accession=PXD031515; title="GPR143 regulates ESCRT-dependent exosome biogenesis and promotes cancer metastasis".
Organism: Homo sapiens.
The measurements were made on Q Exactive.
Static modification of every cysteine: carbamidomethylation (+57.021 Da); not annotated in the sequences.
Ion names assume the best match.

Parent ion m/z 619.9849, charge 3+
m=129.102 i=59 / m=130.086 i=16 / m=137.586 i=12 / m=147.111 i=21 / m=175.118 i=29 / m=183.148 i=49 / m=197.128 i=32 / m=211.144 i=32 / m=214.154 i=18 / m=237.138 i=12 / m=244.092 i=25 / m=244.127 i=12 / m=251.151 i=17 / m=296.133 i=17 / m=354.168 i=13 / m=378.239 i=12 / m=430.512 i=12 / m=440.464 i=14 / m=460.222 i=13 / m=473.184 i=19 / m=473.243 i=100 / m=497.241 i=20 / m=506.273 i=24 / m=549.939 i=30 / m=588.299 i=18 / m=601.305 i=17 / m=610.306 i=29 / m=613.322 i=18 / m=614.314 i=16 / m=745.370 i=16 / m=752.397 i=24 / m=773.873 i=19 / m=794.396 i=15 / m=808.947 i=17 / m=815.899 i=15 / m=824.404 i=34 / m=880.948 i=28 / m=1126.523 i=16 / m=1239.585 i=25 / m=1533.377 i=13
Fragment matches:
ion	m/z
y1	175.118
a2	183.148
b2	211.144
internal-HL	251.151
internal-TGH	296.133
y4	473.243
b5	506.273
y14^3	549.939
y5	610.306
parent-NH3^3	614.314
y12^2	745.370
y13^2	773.873
y14-NH3^2	815.899
y14^2	824.404
y15^2	880.948
y9	1126.523
y10	1239.585
Plausible peptides:
* PLTGHLLEVCQHPNSR, 99%
Chemical formula: C79H128N26O24S
Mass error: +0.7 ppm
Species: Homo sapiens